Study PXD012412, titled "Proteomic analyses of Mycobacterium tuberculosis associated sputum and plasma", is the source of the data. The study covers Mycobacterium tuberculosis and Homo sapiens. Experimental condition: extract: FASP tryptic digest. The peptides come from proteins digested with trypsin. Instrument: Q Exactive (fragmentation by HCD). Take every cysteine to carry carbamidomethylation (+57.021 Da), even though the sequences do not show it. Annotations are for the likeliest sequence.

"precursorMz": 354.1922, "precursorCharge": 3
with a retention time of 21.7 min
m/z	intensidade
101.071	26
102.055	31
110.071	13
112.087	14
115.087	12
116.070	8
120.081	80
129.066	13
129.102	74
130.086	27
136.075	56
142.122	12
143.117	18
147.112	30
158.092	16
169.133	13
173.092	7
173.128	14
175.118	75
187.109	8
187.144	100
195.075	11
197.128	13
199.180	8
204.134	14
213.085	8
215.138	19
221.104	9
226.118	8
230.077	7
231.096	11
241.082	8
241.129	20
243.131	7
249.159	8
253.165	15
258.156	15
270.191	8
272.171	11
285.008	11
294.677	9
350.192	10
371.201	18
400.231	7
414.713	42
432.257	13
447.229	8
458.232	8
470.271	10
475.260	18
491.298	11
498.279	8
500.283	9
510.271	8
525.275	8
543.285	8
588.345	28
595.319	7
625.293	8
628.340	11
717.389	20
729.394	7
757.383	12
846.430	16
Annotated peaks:
147.112: y1 +K
204.134: y2 +G
475.260: y4 +RD
588.345: y5 +I
294.677: y5 2+
717.389: y6 +E
846.430: y7 +E
215.138: b2 +IT
129.102: y1-H2O
130.086: y1-NH3
187.109: y2-NH3
458.232: y4-NH3
350.192: y6-H2O 2+
414.713: y7-H2O 2+
197.128: b2-H2O
187.144: a2
102.055: Imm-E
112.087: Imm-R-NH3
Candidate sequences:
1. ITEEIRDGK | 99%
Modifications: none; Molecular formula: C44H77N13O17; Calculated mass: 1059.5560 Da; Mass error: -1.2 ppm; Share of listed intensity explained: 41%; Bonds covered: 6 of 8; Protein match: Keratin, type I cuticular Ha6 (KRT36, O76013); Precursor neutral mass: 1059.555 Da; Stretches of unproven order: I1-T2, R6-D7